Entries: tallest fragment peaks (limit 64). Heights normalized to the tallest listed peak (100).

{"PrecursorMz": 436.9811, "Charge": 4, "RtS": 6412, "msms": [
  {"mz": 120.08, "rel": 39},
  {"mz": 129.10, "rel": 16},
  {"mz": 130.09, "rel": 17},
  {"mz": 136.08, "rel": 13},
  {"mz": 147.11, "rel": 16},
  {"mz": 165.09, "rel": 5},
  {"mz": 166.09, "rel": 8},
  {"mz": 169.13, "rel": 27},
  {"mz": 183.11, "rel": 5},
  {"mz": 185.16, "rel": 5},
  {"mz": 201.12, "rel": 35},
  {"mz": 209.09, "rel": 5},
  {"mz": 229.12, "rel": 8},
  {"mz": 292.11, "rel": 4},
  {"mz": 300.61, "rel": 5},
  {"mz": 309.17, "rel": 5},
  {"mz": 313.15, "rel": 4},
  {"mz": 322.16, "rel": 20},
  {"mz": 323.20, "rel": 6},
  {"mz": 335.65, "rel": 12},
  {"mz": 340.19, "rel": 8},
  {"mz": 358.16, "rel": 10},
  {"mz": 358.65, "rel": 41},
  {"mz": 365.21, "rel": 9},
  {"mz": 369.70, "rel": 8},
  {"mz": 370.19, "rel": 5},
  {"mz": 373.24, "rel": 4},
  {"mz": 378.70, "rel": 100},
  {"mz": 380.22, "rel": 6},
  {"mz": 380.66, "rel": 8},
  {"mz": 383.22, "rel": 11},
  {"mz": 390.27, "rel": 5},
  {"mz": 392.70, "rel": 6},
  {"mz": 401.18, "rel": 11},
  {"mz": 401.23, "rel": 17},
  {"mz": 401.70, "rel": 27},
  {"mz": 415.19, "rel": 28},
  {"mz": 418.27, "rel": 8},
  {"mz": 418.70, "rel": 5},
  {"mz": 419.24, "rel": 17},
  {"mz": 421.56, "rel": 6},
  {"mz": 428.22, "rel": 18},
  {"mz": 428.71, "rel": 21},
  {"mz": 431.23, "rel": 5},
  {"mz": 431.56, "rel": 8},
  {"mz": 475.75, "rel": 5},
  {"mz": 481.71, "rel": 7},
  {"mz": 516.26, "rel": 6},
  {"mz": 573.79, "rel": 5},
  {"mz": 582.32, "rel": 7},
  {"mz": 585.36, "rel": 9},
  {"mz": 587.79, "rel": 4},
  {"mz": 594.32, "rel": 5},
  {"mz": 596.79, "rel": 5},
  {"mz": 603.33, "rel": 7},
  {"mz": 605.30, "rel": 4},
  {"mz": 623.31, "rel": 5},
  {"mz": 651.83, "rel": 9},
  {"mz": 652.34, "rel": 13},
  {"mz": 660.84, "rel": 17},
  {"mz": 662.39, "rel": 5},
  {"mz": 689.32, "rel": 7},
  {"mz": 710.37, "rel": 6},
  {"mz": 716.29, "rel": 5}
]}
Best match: VEPVDGVVLVDPELVK plus a calcium ion in place of two protons (+37.947 Da), site not determined 0.40
Measured neutral mass: 1743.895 Da
Peak annotations: y1-H2O+ (129.10); y1-NH3+ (130.09); y1+ (147.11); a2+ (201.12); b2+ (229.12); y8++ (475.75); y11-H2O++ (594.32); y11++ (603.33); y5-H2O+ (605.30); y5+ (623.31); y12-H2O++ (651.83); y12-NH3++ (652.34); y12++ (660.84); y13++ (710.37)

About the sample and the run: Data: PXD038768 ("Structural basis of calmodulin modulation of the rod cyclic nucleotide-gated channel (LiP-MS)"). This one is from Bos taurus. Conditions of this sample: material: rod outer segment membranes. The proteins had been digested by trypsin. Acquisition details: instrument Orbitrap Exploris 480, fragmentation HCD.